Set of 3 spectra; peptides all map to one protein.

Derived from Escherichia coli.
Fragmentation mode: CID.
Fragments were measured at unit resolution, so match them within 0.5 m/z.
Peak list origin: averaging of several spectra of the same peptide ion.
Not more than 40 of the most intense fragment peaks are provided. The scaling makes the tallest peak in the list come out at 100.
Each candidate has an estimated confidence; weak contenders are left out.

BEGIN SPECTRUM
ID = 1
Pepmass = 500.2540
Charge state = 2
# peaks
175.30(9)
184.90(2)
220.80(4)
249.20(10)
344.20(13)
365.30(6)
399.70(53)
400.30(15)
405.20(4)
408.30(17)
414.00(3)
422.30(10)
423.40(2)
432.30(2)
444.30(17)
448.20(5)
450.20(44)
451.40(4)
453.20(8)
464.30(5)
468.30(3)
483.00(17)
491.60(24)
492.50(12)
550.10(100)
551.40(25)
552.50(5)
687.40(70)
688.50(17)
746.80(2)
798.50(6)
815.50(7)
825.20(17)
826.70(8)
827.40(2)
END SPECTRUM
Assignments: y1 at 175.30, y3 at 453.20, y4 at 550.10, y5 at 687.40, y5²⁺ at 344.20, y6 at 815.50, y6²⁺ at 408.30, b4 at 450.20, b7 at 825.20, b4-H2O at 432.30, a4 at 422.30, b4+i at 451.40, y5+i at 688.50
Assignment: LAQHPYDR (confidence 99%)

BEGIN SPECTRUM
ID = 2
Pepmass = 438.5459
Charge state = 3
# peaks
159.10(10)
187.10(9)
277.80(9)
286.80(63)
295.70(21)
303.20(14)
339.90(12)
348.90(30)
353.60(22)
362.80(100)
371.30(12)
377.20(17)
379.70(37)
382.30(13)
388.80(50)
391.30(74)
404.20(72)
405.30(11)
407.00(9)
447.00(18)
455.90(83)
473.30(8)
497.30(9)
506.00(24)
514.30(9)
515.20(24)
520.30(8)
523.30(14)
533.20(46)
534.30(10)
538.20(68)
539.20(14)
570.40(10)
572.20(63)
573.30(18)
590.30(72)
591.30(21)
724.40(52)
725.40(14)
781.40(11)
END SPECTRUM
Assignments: y2 at 303.20, y3 at 404.20, y4 at 533.20, y5 at 590.30, y5²⁺ at 295.70, y6²⁺ at 388.80, b5 at 538.20, b6 at 724.40, b6²⁺ at 362.80, b7 at 781.40, b7²⁺ at 391.30, b8²⁺ at 455.90, b10²⁺ at 570.40, y9-H2O²⁺ at 523.30, b7-H2O²⁺ at 382.30, b9-H2O²⁺ at 497.30, imm W at 159.10, y3+i at 405.30, y4+i at 534.30, b5+i at 539.20, y5+i at 591.30, b6+i at 725.40
Assignment: LHGTEWGETQR (confidence 99%)

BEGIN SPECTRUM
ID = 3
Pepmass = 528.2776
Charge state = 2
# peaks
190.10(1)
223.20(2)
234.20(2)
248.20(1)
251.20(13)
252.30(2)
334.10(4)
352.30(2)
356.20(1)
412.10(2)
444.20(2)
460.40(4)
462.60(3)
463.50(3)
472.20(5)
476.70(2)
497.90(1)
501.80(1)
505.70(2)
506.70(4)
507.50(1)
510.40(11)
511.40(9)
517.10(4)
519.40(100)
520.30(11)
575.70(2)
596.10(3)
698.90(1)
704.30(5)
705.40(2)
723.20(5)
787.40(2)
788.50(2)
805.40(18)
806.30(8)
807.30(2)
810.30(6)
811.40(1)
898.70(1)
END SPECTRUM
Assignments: y4 at 460.40, y6 at 704.30, y7 at 805.40, b2 at 251.20, b5 at 596.10, b7 at 810.30, b3-H2O at 334.10, parent-H2O²⁺ at 519.40, y6+i at 705.40, y7+i at 806.30, b7+i at 811.40
Assignment: LHTEDITAR (confidence 99%)

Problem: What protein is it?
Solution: DNA helicase IV (helD, P15038).

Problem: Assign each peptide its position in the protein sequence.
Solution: LAQHPYDR (12-19), LHGTEWGETQR (69-79), LHTEDITAR (265-273).

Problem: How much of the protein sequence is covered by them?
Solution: Residues covered: 28; residues in the protein: 684; coverage: 4%.